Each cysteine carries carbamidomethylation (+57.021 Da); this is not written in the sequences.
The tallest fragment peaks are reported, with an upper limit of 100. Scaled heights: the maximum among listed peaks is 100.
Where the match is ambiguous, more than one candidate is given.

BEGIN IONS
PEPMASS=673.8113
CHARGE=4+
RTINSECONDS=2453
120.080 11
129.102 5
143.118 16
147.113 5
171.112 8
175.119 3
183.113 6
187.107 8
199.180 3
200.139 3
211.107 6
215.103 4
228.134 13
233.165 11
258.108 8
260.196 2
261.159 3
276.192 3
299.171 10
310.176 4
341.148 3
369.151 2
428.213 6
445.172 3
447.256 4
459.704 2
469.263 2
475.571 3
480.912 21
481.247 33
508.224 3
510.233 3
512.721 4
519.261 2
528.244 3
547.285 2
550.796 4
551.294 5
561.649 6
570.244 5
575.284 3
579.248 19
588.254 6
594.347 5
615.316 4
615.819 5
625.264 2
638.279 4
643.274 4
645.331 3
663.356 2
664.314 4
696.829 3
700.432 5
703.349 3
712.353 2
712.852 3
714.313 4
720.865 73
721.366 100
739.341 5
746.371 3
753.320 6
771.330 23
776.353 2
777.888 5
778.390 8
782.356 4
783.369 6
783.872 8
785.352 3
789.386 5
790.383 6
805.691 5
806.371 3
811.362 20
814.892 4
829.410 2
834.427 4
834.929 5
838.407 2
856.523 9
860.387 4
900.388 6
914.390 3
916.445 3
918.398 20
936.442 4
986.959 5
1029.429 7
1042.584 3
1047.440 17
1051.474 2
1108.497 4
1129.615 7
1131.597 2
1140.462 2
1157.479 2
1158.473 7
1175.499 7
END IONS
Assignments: y1 +R at 175.119, y6 at 829.410, y7 +S at 916.445, y11++ at 696.829, y12++ +V at 746.371, y13++ +H at 814.892, y15++ +NE at 936.442, y16++ +T at 986.959, y17++ +E at 1051.474, y18++ +N at 1108.497, y18+++ at 739.341, y19+++ +E at 782.356, y20+++ +S at 811.362, y21+++ +F at 860.387, b2 +IF at 261.159, b20+++ at 806.371, b8-NH3 at 918.398, b9-NH3 at 1047.440, a2 at 233.165, imm F at 120.080
Best candidate: IFSENETNEHVFNSQSFKDYTR
Certainty: very strong, 99%
Modifications: none
Molecular formula: C118H170N32O41
Theoretical neutral mass: 2691.2201 Da
Mass error: -1.5 ppm
Cleavages seen: 14 of 21
From protein: Transcription factor PDR1 (PDR1, P12383)
Location: 790-811
Protein's organism: Saccharomyces cerevisiae
Order taken from the database: N8-E9, F12-Q15, F17-Y20

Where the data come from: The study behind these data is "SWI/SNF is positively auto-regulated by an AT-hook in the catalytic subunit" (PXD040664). Species: Saccharomyces cerevisiae. Sample details: material: purified SWI/SNF complex bound to nucleosomes; treatment: BS3 crosslinking; dose: 115 uM BS3; time: 2 h crosslinking. Digestion enzyme: trypsin. These are HCD spectra acquired on LTQ Orbitrap Elite.